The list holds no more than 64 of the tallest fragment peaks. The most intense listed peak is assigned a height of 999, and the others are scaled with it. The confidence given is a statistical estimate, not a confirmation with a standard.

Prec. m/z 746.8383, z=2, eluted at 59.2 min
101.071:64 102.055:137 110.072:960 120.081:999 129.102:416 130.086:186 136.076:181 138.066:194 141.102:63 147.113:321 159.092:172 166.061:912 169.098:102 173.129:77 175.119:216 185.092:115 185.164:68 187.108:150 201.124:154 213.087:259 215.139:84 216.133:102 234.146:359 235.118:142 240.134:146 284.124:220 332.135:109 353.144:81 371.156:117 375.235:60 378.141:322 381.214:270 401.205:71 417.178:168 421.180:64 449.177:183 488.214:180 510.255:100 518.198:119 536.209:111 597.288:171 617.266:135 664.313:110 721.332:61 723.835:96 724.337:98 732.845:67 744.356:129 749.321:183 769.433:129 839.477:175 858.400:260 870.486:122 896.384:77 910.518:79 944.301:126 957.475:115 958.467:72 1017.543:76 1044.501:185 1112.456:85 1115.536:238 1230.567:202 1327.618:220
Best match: (fo)-HPDASVNFSEFSK - high
PTMs: formylation on the N-terminus | Elemental formula: C66H93N17O23 | Monoisotopic mass: 1491.6630 Da | Mass error: -0.7 ppm | Explained intensity: 75% | Bond coverage: 12 of 12 | Taxon: Homo sapiens | Order taken from the database: none
Explained peaks:
ion	m/z
Imm-E	102.055
Imm-H	110.072
Imm-F	120.081
y1-H2O	129.102
y1-NH3	130.086
a1	138.066
y1	147.113
b1	166.061
int(SV-H2O)	169.098
int(PD-CO)	185.092
int(SV)	187.108
int(PD)	213.087
y2-H2O	216.133
y2	234.146
a2	235.118
int(PDA)	284.124
int(PDAS)	371.156
b3	378.141
y3	381.214
a4	421.180
b4	449.177
y4	510.255
b5-H2O	518.198
b5	536.209
y5	597.288
b6-H2O	617.266
y12^2	664.313
y6	744.356
b7	749.321
y7	858.400
b8	896.384
y8	957.475
y9	1044.501
b10	1112.456
y10	1115.536
y11	1230.567
y12	1327.618

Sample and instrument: Sample source (organism): Homo sapiens. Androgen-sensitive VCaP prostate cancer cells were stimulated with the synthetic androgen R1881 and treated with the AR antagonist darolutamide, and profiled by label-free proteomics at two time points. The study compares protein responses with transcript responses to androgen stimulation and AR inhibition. Sample conditions: strain: VCaP; material: prostate cancer cell line. Digestion: trypsin. The fragmentation method was HCD, and the measurements were made on Q Exactive Plus.